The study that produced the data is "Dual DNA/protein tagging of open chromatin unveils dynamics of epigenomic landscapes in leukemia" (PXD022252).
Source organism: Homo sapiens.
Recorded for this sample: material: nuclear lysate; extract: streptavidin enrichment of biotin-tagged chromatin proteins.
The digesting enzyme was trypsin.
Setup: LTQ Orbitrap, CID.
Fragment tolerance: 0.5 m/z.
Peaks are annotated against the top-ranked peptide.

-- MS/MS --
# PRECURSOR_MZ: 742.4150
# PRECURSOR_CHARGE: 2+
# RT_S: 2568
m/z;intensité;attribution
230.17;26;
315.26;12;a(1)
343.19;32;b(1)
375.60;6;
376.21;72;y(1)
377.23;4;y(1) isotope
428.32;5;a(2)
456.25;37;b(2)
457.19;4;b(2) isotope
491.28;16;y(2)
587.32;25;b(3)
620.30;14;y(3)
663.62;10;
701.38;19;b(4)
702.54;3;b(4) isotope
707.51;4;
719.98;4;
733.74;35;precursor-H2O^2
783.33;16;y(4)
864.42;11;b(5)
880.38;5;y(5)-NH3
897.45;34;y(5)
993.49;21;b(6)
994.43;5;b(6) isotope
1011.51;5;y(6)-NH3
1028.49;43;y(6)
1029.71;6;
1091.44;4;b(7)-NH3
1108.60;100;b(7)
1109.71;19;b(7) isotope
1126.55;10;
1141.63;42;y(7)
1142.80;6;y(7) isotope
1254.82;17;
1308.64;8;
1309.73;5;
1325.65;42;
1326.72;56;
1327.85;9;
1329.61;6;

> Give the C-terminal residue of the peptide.
K (lysine).

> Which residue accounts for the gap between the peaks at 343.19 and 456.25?
Gap: 113.06 | Match: leucine or isoleucine (L/I) | Residue mass: 113.08

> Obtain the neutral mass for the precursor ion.
By the relation M = (m/z − 1.00728) × 2, M is 1482.815 Da.

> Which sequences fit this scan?
[TMT6plex]-LLMNYEDK[TMT6plex] (confidence 99%)

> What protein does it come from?
Midasin (MDN1, Q9NU22), residues 2762 to 2769.

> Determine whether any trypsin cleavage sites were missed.
None present.